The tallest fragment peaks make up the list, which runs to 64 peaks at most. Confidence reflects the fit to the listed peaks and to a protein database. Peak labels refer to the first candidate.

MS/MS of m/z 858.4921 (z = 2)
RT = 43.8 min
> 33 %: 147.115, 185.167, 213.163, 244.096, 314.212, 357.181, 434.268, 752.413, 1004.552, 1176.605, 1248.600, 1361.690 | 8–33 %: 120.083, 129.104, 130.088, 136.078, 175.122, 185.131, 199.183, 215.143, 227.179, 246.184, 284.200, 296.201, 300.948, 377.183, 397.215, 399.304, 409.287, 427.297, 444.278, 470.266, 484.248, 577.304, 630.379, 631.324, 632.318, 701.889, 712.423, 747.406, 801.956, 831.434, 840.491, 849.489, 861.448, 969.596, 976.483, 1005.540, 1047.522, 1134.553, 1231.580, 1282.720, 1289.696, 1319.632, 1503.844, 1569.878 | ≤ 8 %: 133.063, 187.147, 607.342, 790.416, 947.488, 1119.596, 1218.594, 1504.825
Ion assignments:
y1 +K 147.115
y2 +V 246.184
y4 +TS 434.268
y7 +PTD 747.406
y9 +TR 1004.552
y11 +GD 1176.605
y12 +L 1289.696
y13(2+) +I 701.889
y14(2+) +T 752.413
y15(2+) +V 801.956
b2 +IV 213.163
b3 +T 314.212
b4 +I 427.297
b9 969.596
b12 +PTD 1282.720
b15 +TSV 1569.878
y1-H2O 129.104
y1-NH3 130.088
b3-H2O 296.201
b4-H2O 409.287
a2 185.167
a4 399.304
precursor-H2O(2+) 849.489
internal-ILG 284.200
Matches:
  IVTILGDTRPTDTSVK	very strong, 99%
PTMs: none; Theoretical neutral mass: 1714.9465 Da; Cleavages seen: 10 of 15; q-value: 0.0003; From protein: Ribonuclease Z (rnz, A0A1D2LRT5); Location: 205-220; Species: Brochothrix thermosphacta; Residues whose order the peaks leave open: G6-D7, T8-R9, P10-D12, T13-S14
Probably mixed in: DQIINSADANVSISDR (2+), giving y1 175.122, b2 244.096, b3 357.181, y3 377.183, b4 470.266, y5 577.304, y7 790.416, y9 976.483, y10 1047.522, y11 1134.553, y12 1248.600, y13 1361.690

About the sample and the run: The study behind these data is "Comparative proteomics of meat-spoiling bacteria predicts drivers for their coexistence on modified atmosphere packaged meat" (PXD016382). Sample conditions: material: bacterial cells; medium: meat simulation medium; time: exponential growth phase. The digestion used trypsin. Fragmentation by HCD; spectra measured on Q Exactive HF-X.